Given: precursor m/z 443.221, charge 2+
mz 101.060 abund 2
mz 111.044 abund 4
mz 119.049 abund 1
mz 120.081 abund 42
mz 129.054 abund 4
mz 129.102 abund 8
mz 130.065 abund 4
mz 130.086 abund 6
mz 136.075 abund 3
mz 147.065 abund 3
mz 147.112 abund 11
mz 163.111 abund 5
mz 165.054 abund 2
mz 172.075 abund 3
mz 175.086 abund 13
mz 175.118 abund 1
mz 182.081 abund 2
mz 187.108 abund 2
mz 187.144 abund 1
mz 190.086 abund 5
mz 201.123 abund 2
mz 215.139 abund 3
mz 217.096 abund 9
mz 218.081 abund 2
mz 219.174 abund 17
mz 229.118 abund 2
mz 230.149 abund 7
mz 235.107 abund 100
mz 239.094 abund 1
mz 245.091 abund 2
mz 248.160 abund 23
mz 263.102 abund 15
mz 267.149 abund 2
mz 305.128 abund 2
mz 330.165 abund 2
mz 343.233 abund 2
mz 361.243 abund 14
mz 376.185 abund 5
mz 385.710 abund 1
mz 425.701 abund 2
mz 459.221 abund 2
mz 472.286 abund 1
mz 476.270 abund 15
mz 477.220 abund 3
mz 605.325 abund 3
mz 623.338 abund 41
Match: DFFDLTK
Conf.: 0.99
Alternative assignments: none in contention
Chemical formula: C42H60N8O13; From protein: Small ribosomal subunit protein mS29 (DDB_G0281699, Q54TK2); Organism: Dictyostelium discoideum; Observed mass: 884.427 Da
Ion assignments:
120.081  immonium F
129.102  y1-H2O
130.086  y1-NH3
147.112  y1
187.144  internal LT-CO
201.123  internal DL-CO
215.139  internal LT
229.118  internal DL
230.149  y2-H2O
235.107  a2
245.091  b2-H2O
248.160  y2
263.102  b2
330.165  internal DLT
343.233  y3-H2O
361.243  y3
376.185  internal FDL
385.710  y6^2+
476.270  y4
605.325  y5-H2O
623.338  y5

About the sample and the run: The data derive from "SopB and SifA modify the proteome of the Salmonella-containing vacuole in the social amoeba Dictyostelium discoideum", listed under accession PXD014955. The study's record names Dictyostelium discoideum and Salmonella enterica subsp. enterica serovar Typhimurium str. 14028S. Recorded for this sample: fraction: gel slice 7. The enzyme used for digestion was trypsin. Run on Q Exactive, fragmented with HCD.